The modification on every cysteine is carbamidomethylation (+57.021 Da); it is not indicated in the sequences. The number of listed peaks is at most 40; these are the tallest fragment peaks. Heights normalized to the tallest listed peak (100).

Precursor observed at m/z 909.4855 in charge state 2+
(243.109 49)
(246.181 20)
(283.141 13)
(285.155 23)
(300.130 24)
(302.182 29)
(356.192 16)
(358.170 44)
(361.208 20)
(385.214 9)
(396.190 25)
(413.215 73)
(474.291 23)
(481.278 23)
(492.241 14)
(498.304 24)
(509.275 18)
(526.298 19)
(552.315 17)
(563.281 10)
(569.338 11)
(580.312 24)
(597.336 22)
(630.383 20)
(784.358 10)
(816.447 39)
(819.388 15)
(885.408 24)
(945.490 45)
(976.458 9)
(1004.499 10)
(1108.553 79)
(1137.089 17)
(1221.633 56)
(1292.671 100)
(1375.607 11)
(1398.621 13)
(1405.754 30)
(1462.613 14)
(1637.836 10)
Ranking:
#1 LGNQIALYEGEGVIDVK: 99%
Modified residues: none
Formula: C81H132N20O27
Precursor error: -0.3 ppm
Share of listed intensity explained: 72%
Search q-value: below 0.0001
Protein match: dCTP deaminase, dUMP-forming (dcd, O67539)
Position in protein: 36-52
Fragment matches:
- 243.109: NQ internal
- 246.181: y2
- 285.155: b3
- 300.130: GNQ internal
- 356.192: NQI internal
- 361.208: y3
- 396.190: b4-NH3
- 413.215: b4
- 474.291: y4
- 498.304: a5
- 509.275: b5-NH3
- 526.298: b5
- 569.338: a6
- 580.312: b6-NH3
- 597.336: b6
- 630.383: y6
- 816.447: y8
- 945.490: y9
- 1108.553: y10
- 1221.633: y11
- 1292.671: y12
- 1405.754: y13

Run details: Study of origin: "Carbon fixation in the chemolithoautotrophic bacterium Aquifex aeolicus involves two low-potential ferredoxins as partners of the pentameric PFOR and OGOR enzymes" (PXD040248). The sample originates from Aquifex aeolicus. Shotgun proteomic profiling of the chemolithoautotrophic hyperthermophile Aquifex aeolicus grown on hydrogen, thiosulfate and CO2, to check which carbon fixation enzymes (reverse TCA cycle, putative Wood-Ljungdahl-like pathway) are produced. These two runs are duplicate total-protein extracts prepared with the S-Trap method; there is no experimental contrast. Experimental condition: strain: VF5; material: cells; medium: SME mineral medium with H2/CO2 and thiosulfate; time: late exponential phase; extract: soluble fraction. Protein digestion was performed with trypsin. MS2 spectra: HCD, acquired on Q Exactive.